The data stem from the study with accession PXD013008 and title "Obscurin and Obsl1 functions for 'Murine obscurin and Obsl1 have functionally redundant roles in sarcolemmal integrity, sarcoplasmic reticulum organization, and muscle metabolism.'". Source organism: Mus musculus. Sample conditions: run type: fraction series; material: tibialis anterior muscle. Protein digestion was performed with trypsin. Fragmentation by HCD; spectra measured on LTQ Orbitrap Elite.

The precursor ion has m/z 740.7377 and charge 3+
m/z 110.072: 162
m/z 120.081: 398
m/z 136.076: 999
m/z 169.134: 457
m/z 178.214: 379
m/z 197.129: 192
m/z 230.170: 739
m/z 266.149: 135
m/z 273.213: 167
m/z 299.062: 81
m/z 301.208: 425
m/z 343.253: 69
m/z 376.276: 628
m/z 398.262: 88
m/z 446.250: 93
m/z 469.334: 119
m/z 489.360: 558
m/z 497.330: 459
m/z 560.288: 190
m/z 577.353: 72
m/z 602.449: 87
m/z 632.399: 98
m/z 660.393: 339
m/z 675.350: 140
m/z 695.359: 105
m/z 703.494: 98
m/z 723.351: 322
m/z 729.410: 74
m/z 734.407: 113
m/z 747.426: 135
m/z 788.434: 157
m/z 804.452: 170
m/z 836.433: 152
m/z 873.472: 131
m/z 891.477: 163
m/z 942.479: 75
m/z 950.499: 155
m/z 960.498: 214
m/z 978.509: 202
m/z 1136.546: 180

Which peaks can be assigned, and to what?
376.276 is y1+ +K(tmt), 489.360 is y2+ +I, 602.449 is y3+ +I, 703.494 is y4+ +T, 446.250 is b2+ +(tmt)-TD, 560.288 is b3+ +N, 723.351 is b4+ +Y, 836.433 is b5+ +I, 1136.546 is b8+ +NGE, 695.359 is a4+, 120.081 is immonium F, 136.076 is immonium Y, 230.170 is tag ion

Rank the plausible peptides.
(tmt)-TDNYINGEYFATIIK(tmt) [0.99]

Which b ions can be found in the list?
b2, b3, b4, b5 and b8.

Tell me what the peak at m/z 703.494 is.
What appears at m/z 703.494 is y4+, namely the last 4 residues (TIIK), charge 1+.